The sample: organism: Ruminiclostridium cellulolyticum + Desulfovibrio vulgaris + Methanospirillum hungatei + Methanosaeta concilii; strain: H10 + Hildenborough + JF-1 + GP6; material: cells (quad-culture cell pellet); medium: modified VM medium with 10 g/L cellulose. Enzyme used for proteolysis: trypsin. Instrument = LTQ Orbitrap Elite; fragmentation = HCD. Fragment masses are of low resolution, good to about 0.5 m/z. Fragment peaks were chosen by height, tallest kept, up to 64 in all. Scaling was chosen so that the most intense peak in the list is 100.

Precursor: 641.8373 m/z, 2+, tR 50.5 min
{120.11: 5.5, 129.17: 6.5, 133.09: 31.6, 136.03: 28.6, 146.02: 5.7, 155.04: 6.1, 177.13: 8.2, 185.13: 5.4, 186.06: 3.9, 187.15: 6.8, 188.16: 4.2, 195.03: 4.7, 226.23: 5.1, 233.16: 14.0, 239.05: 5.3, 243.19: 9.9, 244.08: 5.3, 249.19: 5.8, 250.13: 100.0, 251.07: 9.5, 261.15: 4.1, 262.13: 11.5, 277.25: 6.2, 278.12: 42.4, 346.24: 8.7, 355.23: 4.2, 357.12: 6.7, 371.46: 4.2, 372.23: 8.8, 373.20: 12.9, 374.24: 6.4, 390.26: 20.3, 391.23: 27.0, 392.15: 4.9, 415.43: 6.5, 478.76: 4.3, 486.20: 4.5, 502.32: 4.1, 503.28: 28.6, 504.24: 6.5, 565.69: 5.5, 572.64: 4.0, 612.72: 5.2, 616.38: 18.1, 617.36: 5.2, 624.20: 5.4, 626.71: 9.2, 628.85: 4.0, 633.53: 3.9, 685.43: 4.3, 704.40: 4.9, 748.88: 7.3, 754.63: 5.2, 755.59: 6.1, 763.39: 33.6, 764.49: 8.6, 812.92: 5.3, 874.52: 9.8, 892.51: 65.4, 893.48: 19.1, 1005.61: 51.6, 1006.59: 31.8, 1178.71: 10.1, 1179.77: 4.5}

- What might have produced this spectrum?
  {"NYIEFLLQDK": 0.99}

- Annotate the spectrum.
  120.11 [Imm-F]; 129.17 [y1-H2O]; 136.03 [Imm-Y]; 250.13 [a2]; 261.15 [b2-NH3]; 262.13 [y2]; 278.12 [b2]; 372.23 [y3-H2O]; 373.20 [b3-H2O or y3-NH3]; 390.26 [y3]; 391.23 [b3]; 392.15 [b3 isotope]; 486.20 [y4-NH3]; 502.32 [b4-H2O]; 503.28 [y4]; 504.24 [y4 isotope]; 616.38 [y5]; 617.36 [y5 isotope]; 763.39 [y6]; 764.49 [y6 isotope]; 874.52 [y7-H2O]; 892.51 [y7]; 1005.61 [y8]; 1006.59 [y8 isotope]

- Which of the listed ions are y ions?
  y2, y3, y4, y5, y6, y7 and y8.

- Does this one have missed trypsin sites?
  Zero missed sites.